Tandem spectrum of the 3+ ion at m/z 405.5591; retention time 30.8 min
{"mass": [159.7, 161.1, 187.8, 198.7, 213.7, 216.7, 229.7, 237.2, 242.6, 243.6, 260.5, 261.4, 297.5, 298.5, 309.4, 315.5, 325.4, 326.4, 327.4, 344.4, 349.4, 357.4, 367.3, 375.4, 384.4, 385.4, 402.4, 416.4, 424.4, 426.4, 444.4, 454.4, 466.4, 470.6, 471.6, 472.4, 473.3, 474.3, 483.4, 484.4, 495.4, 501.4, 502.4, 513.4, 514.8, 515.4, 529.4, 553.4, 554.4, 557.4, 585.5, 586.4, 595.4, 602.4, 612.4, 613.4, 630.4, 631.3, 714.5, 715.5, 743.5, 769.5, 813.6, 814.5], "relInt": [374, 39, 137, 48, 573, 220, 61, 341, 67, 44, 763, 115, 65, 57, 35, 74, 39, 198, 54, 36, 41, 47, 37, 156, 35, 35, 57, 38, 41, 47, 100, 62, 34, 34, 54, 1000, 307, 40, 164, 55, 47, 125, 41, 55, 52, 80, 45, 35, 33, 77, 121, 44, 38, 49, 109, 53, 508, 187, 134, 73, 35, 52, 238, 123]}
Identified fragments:
y2 +IK: 260.5
y3 +D: 375.4
y4 +P: 472.4
y5 +I: 585.5
y6 +E: 714.5
y7 +V: 813.6
b4: 402.4
b5 +V: 501.4
b6 +E: 630.4
b7 +I: 743.5
b5-H2O: 483.4
b6-H2O: 612.4
y4 13C: 473.3
b5 13C: 502.4
y5 13C: 586.4
b6 13C: 631.3
y6 13C: 715.5
y7 13C: 814.5
Best hit: DASKVEIPDIK (prob. 0.99)
PTMs: none; Mass error: +0.0 ppm; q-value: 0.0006; Neutral mass: 1213.655 Da

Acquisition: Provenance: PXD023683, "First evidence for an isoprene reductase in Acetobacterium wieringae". Experimental condition: organism: enrichment culture (Acetobacterium wieringae and Comamonas sp.); material: cells; medium: H2/bicarbonate minimal medium; treatment: isoprene; time: 10 days. The peptides result from digestion with trypsin. Fragmentation by HCD; spectra measured on Orbitrap Fusion Lumos. Fragments were measured at unit resolution, so match them within 0.5 m/z.